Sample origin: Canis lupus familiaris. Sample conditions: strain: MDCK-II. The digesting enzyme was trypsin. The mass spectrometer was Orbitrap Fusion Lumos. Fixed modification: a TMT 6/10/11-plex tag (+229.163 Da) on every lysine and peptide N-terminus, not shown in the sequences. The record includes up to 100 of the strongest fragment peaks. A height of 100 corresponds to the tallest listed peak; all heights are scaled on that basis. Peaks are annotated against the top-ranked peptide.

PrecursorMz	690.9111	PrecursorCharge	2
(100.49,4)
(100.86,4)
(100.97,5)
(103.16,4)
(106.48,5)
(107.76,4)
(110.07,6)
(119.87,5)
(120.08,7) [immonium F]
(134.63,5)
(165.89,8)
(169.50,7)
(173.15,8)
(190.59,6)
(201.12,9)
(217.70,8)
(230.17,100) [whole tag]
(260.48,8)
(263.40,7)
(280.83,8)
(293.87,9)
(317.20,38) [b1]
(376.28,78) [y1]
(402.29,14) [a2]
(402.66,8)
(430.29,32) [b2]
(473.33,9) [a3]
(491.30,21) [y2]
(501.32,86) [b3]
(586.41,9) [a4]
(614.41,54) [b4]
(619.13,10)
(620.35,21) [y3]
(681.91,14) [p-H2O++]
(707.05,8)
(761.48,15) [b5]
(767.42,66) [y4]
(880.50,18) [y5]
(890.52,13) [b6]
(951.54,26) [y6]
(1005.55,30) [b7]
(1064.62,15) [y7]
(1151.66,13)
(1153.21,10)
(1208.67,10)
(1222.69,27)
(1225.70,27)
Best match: SLAIFEDK
Conf.: near certain
Elemental formula: C58[13C]8H107N11[15N]2O18 | Calculated mass: 1379.8066 Da | Error: +0.7 ppm | Backbone bonds with an ion: 7 of 7 | Neutral mass: 1379.808 Da | Cleavage: one end was not made by the enzyme